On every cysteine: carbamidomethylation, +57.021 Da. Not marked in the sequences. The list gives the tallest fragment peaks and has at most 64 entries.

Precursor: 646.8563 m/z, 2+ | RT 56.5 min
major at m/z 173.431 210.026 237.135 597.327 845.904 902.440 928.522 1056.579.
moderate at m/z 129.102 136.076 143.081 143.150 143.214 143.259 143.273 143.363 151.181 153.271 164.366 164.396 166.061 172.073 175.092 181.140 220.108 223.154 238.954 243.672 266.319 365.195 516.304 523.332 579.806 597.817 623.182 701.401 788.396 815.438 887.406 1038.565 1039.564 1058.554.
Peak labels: 181.140: y1 +R[Label:13C(6)]; 523.332: y4 +TIQ; 815.438: y6 +YE; 928.522: y7 +L; 1056.579: y8 +Q; 597.327: y9++ +H; 237.135: b2 +VH; 365.195: b3 +Q; 1038.565: y8-H2O; 1039.564: y8-NH3; 136.076: immonium Y
Candidate sequences:
- VHQLYETIQR[Label:13C(6)]	very strong
Mods: a heavy SILAC label on R10 | Monoisotopic mass: 1291.6980 Da | Share of listed intensity explained: 41% | Bonds covered: 6 of 9 | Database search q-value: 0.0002 | From protein: Dynactin subunit 2 (DCTN2, Q13561) | Residues: 309-318 | Stretches of unproven order: Y5-E6, T7-Q9

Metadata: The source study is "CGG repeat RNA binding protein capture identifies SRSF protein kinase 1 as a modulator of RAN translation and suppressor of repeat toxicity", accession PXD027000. Species sampled: Homo sapiens. Sample details: strain: HEK293T; material: cells; extract: FLAG pull-down of PP7-tagged RNA. Enzyme used for proteolysis: trypsin. Note that the data were acquired on Orbitrap Fusion with HCD fragmentation.